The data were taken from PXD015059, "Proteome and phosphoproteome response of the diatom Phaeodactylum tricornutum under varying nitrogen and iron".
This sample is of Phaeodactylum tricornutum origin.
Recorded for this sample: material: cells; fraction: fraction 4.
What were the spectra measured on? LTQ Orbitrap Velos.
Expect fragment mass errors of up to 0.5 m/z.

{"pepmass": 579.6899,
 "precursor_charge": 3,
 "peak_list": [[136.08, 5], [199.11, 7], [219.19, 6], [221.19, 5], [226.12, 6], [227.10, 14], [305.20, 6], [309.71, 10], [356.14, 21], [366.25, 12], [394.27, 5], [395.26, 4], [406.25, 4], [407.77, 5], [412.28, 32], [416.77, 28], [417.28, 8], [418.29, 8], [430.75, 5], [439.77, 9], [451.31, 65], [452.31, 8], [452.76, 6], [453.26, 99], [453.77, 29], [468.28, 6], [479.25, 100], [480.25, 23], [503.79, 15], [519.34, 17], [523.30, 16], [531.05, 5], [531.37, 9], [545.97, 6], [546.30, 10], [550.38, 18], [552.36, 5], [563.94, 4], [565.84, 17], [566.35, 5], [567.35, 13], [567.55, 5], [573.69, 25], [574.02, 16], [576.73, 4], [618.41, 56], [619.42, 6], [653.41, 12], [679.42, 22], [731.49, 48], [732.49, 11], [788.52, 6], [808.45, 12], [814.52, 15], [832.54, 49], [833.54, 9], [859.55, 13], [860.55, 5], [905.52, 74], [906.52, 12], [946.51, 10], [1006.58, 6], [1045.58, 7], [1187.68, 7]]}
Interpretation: [iTRAQ8plex]-K[iTRAQ8plex]APTIS[Phospho]K[iTRAQ8plex]
Conf.: favoured
What each peak is:
mz,ion
309.71,y2^2
366.25,y3^2
407.77,y4-18^2
416.77,y4^2
451.31,y1
452.31,y1 13C
453.26,b3^2
503.79,b4^2
574.02,parent-18^3
618.41,y2
619.42,y2 13C
731.49,y3
732.49,y3 13C
814.52,y4-18
832.54,y4
833.54,y4 13C
905.52,b3
906.52,b3 13C
1006.58,b4